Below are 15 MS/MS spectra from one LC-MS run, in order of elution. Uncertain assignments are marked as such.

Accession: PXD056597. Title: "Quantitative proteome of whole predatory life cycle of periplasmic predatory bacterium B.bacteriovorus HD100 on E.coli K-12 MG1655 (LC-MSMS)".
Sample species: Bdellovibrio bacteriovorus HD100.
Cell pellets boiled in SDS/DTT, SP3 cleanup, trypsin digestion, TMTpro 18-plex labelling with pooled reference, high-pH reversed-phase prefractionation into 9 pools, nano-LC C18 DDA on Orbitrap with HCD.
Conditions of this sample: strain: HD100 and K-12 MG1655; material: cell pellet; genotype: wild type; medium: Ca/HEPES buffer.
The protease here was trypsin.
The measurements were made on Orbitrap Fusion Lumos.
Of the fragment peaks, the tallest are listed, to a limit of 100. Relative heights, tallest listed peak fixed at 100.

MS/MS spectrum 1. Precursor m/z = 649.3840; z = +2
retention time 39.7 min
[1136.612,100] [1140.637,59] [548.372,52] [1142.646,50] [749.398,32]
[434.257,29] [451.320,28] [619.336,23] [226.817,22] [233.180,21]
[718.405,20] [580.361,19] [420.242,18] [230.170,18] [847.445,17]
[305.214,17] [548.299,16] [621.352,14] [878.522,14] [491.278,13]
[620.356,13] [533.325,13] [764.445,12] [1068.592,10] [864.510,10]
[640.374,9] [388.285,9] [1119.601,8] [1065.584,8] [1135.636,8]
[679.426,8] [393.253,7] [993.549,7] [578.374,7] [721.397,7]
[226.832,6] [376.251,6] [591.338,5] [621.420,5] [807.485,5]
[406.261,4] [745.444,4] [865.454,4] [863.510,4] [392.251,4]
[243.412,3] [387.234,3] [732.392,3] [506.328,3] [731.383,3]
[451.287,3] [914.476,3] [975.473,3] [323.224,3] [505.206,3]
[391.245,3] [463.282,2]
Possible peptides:
* [+304.2071]-DAGAVEK[+304.2071] (confident)
Calculated monoisotopic mass: 1296.7535 Da
From protein: Transcription factor CBF/NF-Y/archaeal histone domain-containing protein (Bd3044, Q6MIV3)
Annotation: 451.32 (y_1), 580.36 (y_2), 679.43 (y_3), 807.49 (y_5), 878.52 (y_6), 420.24 (b_1), 491.28 (b_2), 548.30 (b_3), 619.34 (b_4), 718.41 (b_5), 847.45 (b_6), 392.25 (a_1), 463.28 (a_2), 591.34 (a_4), 640.37 (parent-H2O++), 305.21 (cleaved tag)

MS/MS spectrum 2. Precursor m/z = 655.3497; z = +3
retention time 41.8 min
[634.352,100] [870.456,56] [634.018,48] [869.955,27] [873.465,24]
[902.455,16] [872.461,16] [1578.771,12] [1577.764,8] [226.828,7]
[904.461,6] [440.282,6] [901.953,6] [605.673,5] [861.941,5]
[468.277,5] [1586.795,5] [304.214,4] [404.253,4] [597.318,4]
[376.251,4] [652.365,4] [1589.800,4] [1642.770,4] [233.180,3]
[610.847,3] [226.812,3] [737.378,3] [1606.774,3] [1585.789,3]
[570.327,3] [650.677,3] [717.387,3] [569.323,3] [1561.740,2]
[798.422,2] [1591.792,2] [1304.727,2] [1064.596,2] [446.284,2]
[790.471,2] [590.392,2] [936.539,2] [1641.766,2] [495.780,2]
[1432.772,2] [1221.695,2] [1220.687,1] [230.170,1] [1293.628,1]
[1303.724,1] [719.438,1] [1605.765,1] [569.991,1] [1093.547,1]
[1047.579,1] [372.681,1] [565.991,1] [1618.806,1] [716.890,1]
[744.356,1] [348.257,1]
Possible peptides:
* [+304.2071]-YEM[+15.9949]GVQEAEK[+304.2071]R (probable)
Calculated monoisotopic mass: 1963.0330 Da
From protein: peptidylprolyl isomerase (ppiD, Q6MRQ5)
Annotation: 304.21 (y_2++), 404.25 (y_4++), 936.54 (y_5), 1064.60 (y_6), 1220.69 (y_8), 610.85 (y_8++), 468.28 (b_1), 597.32 (b_2), 744.36 (b_3), 590.39 (y_2-NH3), 719.44 (y_3-NH3), 790.47 (y_4-NH3), 1047.58 (y_6-NH3), 1303.72 (y_9-CH4SO), 1432.77 (y_10-CH4SO), 737.38 (b_4-CH4SO), 1093.55 (b_7-CH4SO), 1293.63 (b_9-CH4SO), 440.28 (a_1), 569.32 (a_2), 634.02 (parent-CH4SO+++), 634.35 (parent-CH4SO+++ isotope), 1221.70 (y_8 isotope), 1304.73 (y_9-CH4SO isotope)

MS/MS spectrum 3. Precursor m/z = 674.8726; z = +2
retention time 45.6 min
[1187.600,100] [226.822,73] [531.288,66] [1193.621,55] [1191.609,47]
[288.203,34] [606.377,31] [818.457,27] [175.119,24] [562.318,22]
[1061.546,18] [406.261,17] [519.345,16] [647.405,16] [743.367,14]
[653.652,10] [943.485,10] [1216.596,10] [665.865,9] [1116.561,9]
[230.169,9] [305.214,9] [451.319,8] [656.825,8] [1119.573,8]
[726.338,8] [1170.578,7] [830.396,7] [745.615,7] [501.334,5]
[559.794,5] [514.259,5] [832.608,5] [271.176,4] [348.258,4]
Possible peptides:
* [+304.2071]-TISPDNEIR (confident)
Calculated monoisotopic mass: 1347.7319 Da
Annotation: 175.12 (y_1), 288.20 (y_2), 531.29 (y_4), 743.37 (y_6), 830.40 (y_7), 943.49 (y_8), 406.26 (b_1), 519.35 (b_2), 606.38 (b_3), 818.46 (b_5), 1061.55 (b_7), 271.18 (y_2-NH3), 514.26 (y_4-NH3), 726.34 (y_6-NH3), 501.33 (b_2-H2O), 665.87 (parent-H2O++), 305.21 (cleaved tag)

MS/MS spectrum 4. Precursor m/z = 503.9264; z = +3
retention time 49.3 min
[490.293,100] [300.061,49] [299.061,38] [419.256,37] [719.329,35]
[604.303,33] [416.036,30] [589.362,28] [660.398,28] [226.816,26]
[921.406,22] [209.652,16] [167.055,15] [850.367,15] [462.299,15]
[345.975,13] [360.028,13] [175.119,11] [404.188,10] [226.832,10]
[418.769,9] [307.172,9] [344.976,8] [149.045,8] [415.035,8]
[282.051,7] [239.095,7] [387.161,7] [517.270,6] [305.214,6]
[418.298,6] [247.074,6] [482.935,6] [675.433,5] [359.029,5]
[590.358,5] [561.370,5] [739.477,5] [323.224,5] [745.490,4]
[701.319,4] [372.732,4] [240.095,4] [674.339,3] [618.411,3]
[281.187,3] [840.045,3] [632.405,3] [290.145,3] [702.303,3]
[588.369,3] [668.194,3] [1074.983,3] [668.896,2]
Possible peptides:
* [+304.2071]-NAVAMDSLNDR (confident)
Calculated monoisotopic mass: 1508.7578 Da
From protein: Putative lipoprotein (Bd0275, Q6MR26)
Annotation: 175.12 (y_1), 290.15 (y_2), 404.19 (y_3), 517.27 (y_4), 604.30 (y_5), 719.33 (y_6), 850.37 (y_7), 921.41 (y_8), 419.26 (b_1), 490.29 (b_2), 589.36 (b_3), 660.40 (b_4), 387.16 (y_3-NH3), 701.32 (y_6-H2O), 702.30 (y_6-NH3), 462.30 (a_2), 561.37 (a_3), 632.41 (a_4), 247.07 (int. MD), 305.21 (cleaved tag)

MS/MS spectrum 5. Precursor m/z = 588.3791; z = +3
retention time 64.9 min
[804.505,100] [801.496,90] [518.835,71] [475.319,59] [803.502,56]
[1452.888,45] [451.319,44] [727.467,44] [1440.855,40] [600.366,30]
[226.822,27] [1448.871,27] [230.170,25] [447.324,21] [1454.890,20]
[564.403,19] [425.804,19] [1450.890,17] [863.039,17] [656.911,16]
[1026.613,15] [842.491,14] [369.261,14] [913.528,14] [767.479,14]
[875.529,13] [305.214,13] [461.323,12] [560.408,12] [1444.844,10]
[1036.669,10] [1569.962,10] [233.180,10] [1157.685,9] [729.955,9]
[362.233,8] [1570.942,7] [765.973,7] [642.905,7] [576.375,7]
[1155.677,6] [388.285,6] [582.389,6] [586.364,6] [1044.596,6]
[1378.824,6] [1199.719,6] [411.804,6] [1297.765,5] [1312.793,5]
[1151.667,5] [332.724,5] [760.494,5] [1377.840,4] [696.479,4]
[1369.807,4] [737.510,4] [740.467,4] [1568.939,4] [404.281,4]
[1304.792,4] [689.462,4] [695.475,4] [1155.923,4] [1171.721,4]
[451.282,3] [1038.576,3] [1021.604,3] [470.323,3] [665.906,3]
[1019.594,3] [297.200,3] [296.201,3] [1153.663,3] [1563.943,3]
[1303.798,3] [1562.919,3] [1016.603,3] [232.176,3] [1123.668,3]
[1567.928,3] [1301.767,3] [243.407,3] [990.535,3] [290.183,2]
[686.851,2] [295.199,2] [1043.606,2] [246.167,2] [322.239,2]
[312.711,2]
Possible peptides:
* [+304.2071]-K[+304.2071]LADYIK[+304.2071] (confident)
Calculated monoisotopic mass: 1762.1174 Da
From protein: Uncharacterized conserved (Bd1075, Q6MNZ7)
Annotation: 451.32 (y_1), 564.40 (y_2), 727.47 (y_3), 842.49 (y_4), 913.53 (y_5), 1026.61 (y_6), 737.51 (b_1), 369.26 (b_1++), 425.80 (b_2++), 461.32 (b_3++), 1036.67 (b_4), 518.84 (b_4++), 1199.72 (b_5), 600.37 (b_5++), 656.91 (b_6++), 305.21 (cleaved tag)

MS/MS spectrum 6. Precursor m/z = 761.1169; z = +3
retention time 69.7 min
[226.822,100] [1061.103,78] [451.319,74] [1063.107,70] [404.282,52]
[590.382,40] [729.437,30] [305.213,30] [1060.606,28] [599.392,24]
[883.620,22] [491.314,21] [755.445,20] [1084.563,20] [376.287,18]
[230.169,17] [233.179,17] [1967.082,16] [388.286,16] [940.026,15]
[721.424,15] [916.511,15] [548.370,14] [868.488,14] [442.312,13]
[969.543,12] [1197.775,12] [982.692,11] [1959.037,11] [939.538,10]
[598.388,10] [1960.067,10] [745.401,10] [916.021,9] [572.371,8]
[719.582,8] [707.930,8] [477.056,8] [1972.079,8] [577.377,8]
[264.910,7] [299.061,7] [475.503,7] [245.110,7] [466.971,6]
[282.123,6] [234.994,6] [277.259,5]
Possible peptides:
* [+304.2071]-VSVMFTDNTVK[+304.2071]K[+304.2071] (confident)
Calculated monoisotopic mass: 2280.3333 Da
From protein: DNA 3'-5' helicase (pcrA, Q6MI36)
Annotation: 451.32 (y_1), 883.62 (y_2), 442.31 (y_2++), 982.69 (y_3), 1197.78 (y_5), 599.39 (y_5++), 939.54 (y_11++), 404.28 (b_1), 491.31 (b_2), 590.38 (b_3), 721.42 (b_4), 868.49 (b_5), 969.54 (b_6), 1084.56 (b_7), 916.02 (b_11++), 572.37 (b_3-H2O), 376.29 (a_1), 755.45 (parent-NH3+++), 305.21 (cleaved tag)

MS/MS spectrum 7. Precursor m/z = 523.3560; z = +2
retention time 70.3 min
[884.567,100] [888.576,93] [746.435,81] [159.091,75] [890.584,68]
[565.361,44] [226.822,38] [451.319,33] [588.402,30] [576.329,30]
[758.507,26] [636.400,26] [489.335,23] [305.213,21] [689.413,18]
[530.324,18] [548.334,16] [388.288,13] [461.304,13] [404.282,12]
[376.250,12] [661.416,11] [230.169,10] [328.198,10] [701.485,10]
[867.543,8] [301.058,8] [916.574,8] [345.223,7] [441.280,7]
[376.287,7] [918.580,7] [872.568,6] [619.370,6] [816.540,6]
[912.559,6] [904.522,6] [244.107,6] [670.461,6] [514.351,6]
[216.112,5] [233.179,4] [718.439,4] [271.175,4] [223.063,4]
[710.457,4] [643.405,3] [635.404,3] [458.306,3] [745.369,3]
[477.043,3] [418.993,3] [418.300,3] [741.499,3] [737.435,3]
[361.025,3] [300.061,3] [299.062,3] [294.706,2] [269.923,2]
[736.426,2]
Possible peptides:
* [+304.2071]-ALVLGIR (possible)
* [+304.2071]-ALVLGLR (unlikely)
Annotation for the first candidate: 345.22 (y_3), 458.31 (y_4), 670.46 (y_6), 376.25 (b_1), 489.34 (b_2), 588.40 (b_3), 701.49 (b_4), 758.51 (b_5), 271.18 (y_2-NH3), 328.20 (y_3-NH3), 441.28 (y_4-NH3), 514.35 (parent-H2O++), 305.21 (cleaved tag)

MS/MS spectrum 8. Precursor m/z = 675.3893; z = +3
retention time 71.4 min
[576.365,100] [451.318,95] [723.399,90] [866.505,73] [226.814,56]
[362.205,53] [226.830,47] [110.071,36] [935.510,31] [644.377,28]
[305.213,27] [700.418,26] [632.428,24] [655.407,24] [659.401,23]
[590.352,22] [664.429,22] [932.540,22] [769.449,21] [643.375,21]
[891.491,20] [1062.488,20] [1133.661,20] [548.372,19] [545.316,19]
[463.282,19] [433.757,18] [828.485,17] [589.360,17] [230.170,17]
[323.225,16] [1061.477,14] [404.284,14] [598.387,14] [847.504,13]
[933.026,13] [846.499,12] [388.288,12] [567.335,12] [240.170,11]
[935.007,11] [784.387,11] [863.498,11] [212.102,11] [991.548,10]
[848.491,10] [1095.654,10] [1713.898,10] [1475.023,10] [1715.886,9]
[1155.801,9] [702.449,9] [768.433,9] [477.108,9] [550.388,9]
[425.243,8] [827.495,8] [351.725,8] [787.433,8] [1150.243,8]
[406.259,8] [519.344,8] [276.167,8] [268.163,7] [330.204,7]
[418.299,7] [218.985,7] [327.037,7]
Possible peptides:
* [+304.2071]-TGLM[+15.9949]PAPGLPNGFK[+304.2071] (confident)
Calculated monoisotopic mass: 2023.1422 Da
From protein: Tol-Pal system protein TolB (tolB, Q6MRB2)
Annotation: 451.32 (y_1), 598.39 (y_2), 655.41 (y_3), 769.45 (y_4), 866.51 (y_5), 433.76 (y_5++), 1133.66 (y_8), 567.34 (y_8++), 406.26 (b_1), 463.28 (b_2), 576.37 (b_3), 723.40 (b_4), 891.49 (b_6), 425.24 (y_5-NH3++), 659.40 (b_4-CH4SO), 827.50 (b_6-CH4SO), 548.37 (a_3), 863.50 (a_6), 268.16 (int. PGL), 305.21 (cleaved tag)

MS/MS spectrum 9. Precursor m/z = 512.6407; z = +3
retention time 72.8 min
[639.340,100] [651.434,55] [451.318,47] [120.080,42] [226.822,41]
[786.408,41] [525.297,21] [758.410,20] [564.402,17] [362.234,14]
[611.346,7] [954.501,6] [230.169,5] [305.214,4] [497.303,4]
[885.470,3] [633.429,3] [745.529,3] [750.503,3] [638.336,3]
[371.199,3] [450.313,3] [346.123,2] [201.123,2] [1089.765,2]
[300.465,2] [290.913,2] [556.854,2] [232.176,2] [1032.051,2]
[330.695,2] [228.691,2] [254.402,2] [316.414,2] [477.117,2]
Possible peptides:
* [+304.2071]-GYNFVSLK[+304.2071] (confident)
Calculated monoisotopic mass: 1534.9005 Da
From protein: Calcineurin-like phosphoesterase domain-containing protein (Bd0054, Q6MRM2)
Annotation: 451.32 (y_1), 564.40 (y_2), 651.43 (y_3), 750.50 (y_4), 362.23 (b_1), 525.30 (b_2), 639.34 (b_3), 786.41 (b_4), 885.47 (b_5), 633.43 (y_3-H2O), 954.50 (b_6-H2O), 497.30 (a_2), 611.35 (a_3), 758.41 (a_4), 201.12 (int. SL), 120.08 (imm F), 305.21 (cleaved tag)

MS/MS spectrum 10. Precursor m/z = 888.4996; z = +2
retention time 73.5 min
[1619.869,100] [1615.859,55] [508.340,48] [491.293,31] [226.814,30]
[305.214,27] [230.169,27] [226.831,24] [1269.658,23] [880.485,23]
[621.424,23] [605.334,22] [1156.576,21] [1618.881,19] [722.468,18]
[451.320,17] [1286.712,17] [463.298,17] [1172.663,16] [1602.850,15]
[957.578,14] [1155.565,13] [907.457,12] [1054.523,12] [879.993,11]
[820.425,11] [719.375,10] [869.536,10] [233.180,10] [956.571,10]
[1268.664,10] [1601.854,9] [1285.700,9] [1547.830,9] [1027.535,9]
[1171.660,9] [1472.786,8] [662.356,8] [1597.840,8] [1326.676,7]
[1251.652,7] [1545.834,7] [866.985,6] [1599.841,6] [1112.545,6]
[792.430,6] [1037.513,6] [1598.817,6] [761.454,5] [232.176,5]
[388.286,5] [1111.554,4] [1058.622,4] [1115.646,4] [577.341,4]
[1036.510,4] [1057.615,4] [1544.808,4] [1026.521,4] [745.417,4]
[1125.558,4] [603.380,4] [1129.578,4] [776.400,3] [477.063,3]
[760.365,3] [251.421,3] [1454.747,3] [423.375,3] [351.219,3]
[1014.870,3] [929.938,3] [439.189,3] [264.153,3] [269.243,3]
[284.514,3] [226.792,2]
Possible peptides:
* [+304.2071]-WNGGTSFTLGK[+304.2071] (confident)
Calculated monoisotopic mass: 1774.9863 Da
From protein: Uncharacterized protein (Bd3000, Q6MIZ4)
Annotation: 451.32 (y_1), 508.34 (y_2), 621.42 (y_3), 722.47 (y_4), 869.54 (y_5), 956.57 (y_6), 1057.62 (y_7), 1171.66 (y_9), 1285.70 (y_10), 491.29 (b_1), 605.33 (b_2), 662.36 (b_3), 719.38 (b_4), 820.43 (b_5), 907.46 (b_6), 1054.52 (b_7), 1155.57 (b_8), 1268.66 (b_9), 1036.51 (b_7-H2O), 463.30 (a_1), 577.34 (a_2), 792.43 (a_5), 879.99 (parent-NH3++), 305.21 (cleaved tag), 1058.62 (y_7 isotope)

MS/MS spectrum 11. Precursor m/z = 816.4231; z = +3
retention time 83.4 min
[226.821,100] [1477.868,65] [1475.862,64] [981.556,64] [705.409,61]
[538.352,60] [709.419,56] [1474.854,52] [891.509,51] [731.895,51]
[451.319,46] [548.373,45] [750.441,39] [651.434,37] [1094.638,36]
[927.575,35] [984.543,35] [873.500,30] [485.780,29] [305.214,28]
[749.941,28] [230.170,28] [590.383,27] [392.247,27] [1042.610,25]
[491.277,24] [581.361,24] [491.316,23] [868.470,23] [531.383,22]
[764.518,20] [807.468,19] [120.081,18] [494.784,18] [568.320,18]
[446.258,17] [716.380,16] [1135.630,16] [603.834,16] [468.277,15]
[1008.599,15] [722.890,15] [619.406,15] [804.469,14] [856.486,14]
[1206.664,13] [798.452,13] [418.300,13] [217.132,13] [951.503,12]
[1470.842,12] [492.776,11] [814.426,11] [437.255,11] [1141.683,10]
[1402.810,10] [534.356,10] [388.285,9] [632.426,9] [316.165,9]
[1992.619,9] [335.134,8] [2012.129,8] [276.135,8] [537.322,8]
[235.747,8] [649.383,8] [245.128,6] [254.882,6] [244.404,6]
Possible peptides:
* [+304.2071]-YIQFQIGNYMATDM[+15.9949]K[+304.2071] (likely)
* [+304.2071]-YIQFQIGNYM[+15.9949]ATDMK[+304.2071] (unlikely)
From protein: Tail-specific protease (prc, Q6MP94)
Annotation for the first candidate: 451.32 (y_1), 814.43 (y_4), 468.28 (b_1), 581.36 (b_2), 709.42 (b_3), 856.49 (b_4), 984.54 (b_5), 534.36 (y_2-CH4SO), 649.38 (y_3-CH4SO), 120.08 (imm F), 305.21 (cleaved tag)

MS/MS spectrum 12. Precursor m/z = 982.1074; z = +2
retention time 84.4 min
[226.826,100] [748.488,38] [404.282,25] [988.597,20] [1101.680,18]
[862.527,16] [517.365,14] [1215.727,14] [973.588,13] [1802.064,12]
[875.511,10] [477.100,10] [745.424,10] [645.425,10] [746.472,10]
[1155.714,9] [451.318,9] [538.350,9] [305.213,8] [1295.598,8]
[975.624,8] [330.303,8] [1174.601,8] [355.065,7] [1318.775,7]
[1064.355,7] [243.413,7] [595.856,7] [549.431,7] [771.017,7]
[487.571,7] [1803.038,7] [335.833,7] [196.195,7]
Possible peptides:
* [+304.2071]-VIQTELLNPLSK[+304.2071] (confident)
Calculated monoisotopic mass: 1962.2011 Da
From protein: Chaperone protein ClpB (clpB, Q6MIV0)
Annotation: 451.32 (y_1), 538.35 (y_2), 748.49 (y_4), 862.53 (y_5), 975.62 (y_6), 1318.78 (y_9), 404.28 (b_1), 517.37 (b_2), 645.43 (b_3), 746.47 (b_4), 875.51 (b_5), 988.60 (b_6), 1101.68 (b_7), 1215.73 (b_8), 973.59 (parent-NH3++), 305.21 (cleaved tag)

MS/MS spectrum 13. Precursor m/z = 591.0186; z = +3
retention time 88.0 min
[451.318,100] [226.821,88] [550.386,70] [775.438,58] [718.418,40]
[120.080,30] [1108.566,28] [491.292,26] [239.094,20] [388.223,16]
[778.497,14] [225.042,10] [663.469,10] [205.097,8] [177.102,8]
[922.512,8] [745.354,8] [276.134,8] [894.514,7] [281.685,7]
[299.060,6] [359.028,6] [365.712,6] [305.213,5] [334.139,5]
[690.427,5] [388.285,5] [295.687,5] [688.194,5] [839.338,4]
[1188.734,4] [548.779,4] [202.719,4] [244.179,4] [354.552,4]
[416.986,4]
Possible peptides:
* [+304.2071]-WVQGFADLVK[+304.2071] (confident)
Calculated monoisotopic mass: 1770.0325 Da
From protein: Ferrochelatase (hemH, Q6MHT3)
Annotation: 451.32 (y_1), 550.39 (y_2), 663.47 (y_3), 778.50 (y_4), 491.29 (b_1), 718.42 (b_3), 775.44 (b_4), 922.51 (b_5), 1108.57 (b_7), 690.43 (a_3), 894.51 (a_5), 177.10 (int. GF-CO), 205.10 (int. GF), 276.13 (int. GFA), 334.14 (int. FAD), 120.08 (imm F), 305.21 (cleaved tag)

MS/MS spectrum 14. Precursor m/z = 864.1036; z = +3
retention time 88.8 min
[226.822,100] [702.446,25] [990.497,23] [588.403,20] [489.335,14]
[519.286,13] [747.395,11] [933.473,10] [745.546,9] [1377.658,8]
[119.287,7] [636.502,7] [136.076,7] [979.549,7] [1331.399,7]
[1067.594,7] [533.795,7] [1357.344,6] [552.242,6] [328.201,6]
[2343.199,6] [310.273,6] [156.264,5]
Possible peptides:
* [+304.2071]-ALVNYNSFNSWGWLDSSAVR (probable)
Calculated monoisotopic mass: 2589.2937 Da
From protein: Probable UDP-glucose 4-epimerase (Bd1678, Q6MMF5)
Annotation: 519.29 (y_5), 747.40 (y_7), 933.47 (y_8), 990.50 (y_9), 1377.66 (y_12), 489.34 (b_2), 588.40 (b_3), 702.45 (b_4), 979.55 (b_6), 328.20 (y_3-NH3), 136.08 (imm Y)

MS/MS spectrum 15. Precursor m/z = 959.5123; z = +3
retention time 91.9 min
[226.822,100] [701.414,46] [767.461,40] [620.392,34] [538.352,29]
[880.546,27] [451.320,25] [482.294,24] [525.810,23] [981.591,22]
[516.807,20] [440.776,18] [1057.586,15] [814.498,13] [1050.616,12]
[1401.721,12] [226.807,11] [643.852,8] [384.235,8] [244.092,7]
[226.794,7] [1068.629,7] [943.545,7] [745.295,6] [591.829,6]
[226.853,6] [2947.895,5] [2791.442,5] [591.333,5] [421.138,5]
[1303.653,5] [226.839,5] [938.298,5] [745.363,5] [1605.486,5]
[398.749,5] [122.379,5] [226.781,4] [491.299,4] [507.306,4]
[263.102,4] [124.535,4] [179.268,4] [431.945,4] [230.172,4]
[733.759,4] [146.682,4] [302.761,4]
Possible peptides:
* [+304.2071]-TTIFLTSMSDFATVNEIYSK[+304.2071] (confident)
Calculated monoisotopic mass: 2875.5174 Da
From protein: Putative translation initiation inhibitor (tdcF, Q6MM76)
Annotation: 451.32 (y_1), 538.35 (y_2), 701.41 (y_3), 814.50 (y_4), 943.55 (y_5), 1057.59 (y_6), 507.31 (b_2), 620.39 (b_3), 767.46 (b_4), 880.55 (b_5), 981.59 (b_6), 1068.63 (b_7), 1401.72 (b_10), 398.75 (y_4-H2O++), 1050.62 (b_7-H2O), 244.09 (int. NE), 263.10 (int. DF), 421.14 (int. SMSD)